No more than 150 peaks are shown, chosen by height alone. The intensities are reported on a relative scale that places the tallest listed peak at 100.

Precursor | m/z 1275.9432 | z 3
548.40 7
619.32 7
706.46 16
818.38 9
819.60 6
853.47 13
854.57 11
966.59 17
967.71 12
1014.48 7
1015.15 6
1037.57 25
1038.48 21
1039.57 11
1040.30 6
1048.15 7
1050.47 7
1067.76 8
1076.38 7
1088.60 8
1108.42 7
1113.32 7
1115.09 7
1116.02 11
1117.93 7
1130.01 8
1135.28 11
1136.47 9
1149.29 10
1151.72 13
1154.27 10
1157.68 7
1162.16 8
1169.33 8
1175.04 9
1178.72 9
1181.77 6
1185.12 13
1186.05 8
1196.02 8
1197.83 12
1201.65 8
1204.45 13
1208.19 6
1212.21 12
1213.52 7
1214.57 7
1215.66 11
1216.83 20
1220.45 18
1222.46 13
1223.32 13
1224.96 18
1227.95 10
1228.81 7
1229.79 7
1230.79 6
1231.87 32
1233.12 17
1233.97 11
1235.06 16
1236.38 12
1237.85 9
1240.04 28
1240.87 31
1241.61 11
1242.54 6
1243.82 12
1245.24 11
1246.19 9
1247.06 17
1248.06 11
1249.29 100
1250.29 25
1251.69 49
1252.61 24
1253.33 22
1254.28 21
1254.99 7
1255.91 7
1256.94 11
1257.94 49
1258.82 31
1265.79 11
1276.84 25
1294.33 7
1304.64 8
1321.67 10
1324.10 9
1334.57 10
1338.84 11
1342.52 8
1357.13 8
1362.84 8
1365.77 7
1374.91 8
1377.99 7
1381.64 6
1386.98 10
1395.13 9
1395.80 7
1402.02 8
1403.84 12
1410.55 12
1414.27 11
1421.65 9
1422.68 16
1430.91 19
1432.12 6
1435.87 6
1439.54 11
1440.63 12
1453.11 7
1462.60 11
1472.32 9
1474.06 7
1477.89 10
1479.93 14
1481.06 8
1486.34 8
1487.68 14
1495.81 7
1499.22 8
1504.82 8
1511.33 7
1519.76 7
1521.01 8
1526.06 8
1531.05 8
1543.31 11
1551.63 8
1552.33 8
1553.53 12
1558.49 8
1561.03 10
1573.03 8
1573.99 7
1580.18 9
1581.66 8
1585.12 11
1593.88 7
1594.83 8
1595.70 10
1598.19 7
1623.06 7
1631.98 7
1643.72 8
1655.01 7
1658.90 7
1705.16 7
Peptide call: KQEFEGVSYTIEELTENSFN[Deamidated]DVDIALFSAGGSISK
Probability correct: 0.40
Other candidates: KQEFEGVSYTIEELTENSFNDVDIALFSAGGSISK picked at isotope +1 (0.25); KQEFEGVSYTIEELTEN[Deamidated]SFNDVDIALFSAGGSISK (0.15)
Matched peaks for the leading candidate: 1231.87 -> b(21) 2+, 1037.57 -> y(11), 1038.48 -> y(11) isotope, 1430.91 -> b(25) 2+, 966.59 -> y(10), 706.46 -> y(8), 1479.93 -> y(15), 853.47 -> y(9), 967.71 -> y(10) isotope, 1265.79 -> y(13), 1338.84 -> b(23) 2+, 1561.03 -> b(27) 2+, 818.38 -> b(7), 1395.13 -> b(24) 2+, 1481.06 -> y(15) isotope, 1504.82 -> y(28) 2+, 548.40 -> y(6), 619.32 -> y(7), 1208.19 -> y(23) 2+

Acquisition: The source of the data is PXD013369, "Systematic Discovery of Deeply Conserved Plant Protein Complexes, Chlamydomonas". Species sampled: Chlamydomonas reinhardtii. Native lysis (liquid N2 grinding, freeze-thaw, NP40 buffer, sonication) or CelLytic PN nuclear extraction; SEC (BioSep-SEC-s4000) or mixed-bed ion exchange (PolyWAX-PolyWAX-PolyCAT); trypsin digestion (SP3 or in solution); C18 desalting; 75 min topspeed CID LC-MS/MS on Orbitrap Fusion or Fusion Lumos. Sample conditions: run type: fraction series; strain: UTEX 2337 (cell wall-less); material: whole cells; extract: nuclear extract (CelLytic PN kit); method: size exclusion fractionation (BioSep-SEC-s4000), Orbitrap Fusion; fraction: 34. The sample was digested using trypsin. Fragment masses are of low resolution, good to about 0.5 m/z.